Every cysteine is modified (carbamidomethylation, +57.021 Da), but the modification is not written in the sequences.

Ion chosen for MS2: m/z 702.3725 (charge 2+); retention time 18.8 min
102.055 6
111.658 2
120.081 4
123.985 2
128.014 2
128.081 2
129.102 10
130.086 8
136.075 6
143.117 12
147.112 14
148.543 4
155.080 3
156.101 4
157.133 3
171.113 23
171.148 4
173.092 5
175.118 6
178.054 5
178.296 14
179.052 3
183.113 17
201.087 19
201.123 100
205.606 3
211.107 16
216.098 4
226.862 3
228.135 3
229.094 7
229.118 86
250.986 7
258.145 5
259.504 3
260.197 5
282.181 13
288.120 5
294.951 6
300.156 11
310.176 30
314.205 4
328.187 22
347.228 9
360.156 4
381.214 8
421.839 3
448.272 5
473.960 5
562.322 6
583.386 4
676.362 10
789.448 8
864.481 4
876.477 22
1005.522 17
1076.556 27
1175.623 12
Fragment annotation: 147.112 is y(1) +K, 260.197 is y(2) +I, 347.228 is y(3) +S, 448.272 is y(4) +T, 562.322 is y(5) +N, 676.362 is y(6) +N, 789.448 is y(7) +L, 876.477 is y(8) +S, 1005.522 is y(9) +E, 1076.556 is y(10) +A, 1175.623 is y(11) +V, 229.118 is b(2) +EV, 328.187 is b(3) +V, 129.102 is y(1)-H2O, 130.086 is y(1)-NH3, 211.107 is b(2)-H2O, 310.176 is b(3)-H2O, 381.214 is b(4)-H2O, 102.055 is a(1), 201.123 is a(2), 143.117 is int(VA-CO), 171.113 is int(VA), 173.092 is int(AE-CO), 201.087 is int(AE), 216.098 is int(NT), 228.135 is int(LN), 229.094 is int(NN), 288.120 is int(AES), 300.156 is int(VAE)
Suggested sequence: EVVAESLNNTSIK (99%)
PTMs: none
Formula: C59H102N16O23
Calculated monoisotopic mass: 1402.7304 Da
Error: +0.1 ppm
Share of listed intensity explained: 78%
Bond coverage: 11 of 12
Source protein: Replication factor C subunit 1 (rfc1.L, A0A974DXM6)
Neutral mass: 1402.730 Da
Stretches of unproven order: E1-V2

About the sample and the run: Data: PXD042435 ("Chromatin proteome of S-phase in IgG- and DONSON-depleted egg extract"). Sample from Xenopus laevis. Sample conditions: material: egg extract replicating chromatin; fraction: band 05. enzyme=trypsin. MS instrument: Orbitrap Fusion Lumos.